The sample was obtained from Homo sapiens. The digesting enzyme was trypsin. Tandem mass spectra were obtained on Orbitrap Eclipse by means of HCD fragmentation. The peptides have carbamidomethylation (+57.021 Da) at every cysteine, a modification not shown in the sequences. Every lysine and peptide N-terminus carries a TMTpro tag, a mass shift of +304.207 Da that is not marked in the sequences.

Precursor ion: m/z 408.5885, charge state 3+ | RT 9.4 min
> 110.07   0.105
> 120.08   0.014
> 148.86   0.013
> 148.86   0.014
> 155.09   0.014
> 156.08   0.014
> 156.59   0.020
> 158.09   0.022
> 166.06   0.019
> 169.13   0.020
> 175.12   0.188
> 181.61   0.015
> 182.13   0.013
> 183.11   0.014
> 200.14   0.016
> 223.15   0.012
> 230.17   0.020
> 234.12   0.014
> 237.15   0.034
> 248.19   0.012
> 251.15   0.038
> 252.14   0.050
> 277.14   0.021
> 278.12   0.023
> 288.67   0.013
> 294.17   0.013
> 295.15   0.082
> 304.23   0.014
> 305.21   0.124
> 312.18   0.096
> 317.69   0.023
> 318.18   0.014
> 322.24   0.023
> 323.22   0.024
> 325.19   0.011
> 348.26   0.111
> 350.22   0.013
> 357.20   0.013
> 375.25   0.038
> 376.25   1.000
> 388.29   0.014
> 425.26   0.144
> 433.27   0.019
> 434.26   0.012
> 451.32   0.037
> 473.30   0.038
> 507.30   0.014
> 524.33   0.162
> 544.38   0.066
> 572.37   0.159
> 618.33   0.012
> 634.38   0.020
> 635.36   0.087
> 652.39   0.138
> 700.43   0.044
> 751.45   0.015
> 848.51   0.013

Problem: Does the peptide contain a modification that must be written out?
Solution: No, nothing to report.

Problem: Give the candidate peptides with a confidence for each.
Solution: APVQVIHR (0.99)

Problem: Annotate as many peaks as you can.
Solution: 376.25 -> b1, 175.12 -> y1, 524.33 -> y4, 572.37 -> b3, 425.26 -> y3, 652.39 -> y5, 305.21 -> cleaved tag, 348.26 -> a1, 110.07 -> Imm-H, 312.18 -> y2, 635.36 -> y5-NH3, 295.15 -> y2-NH3, 544.38 -> a3, 700.43 -> b4, 251.15 -> internal-IH, 473.30 -> b2, 158.09 -> y1-NH3, 156.59 -> y2^2+, 751.45 -> y6, 318.18 -> y5-NH3^2+, 507.30 -> y4-NH3, 294.17 -> y2-H2O, 350.22 -> internal-VIH, 848.51 -> y7, 223.15 -> internal-IH-CO, 325.19 -> internal-PVQ

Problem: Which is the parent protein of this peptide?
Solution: Proteasomal ATPase-associated factor 1 (PAAF1, Q9BRP4), residues 313 to 320.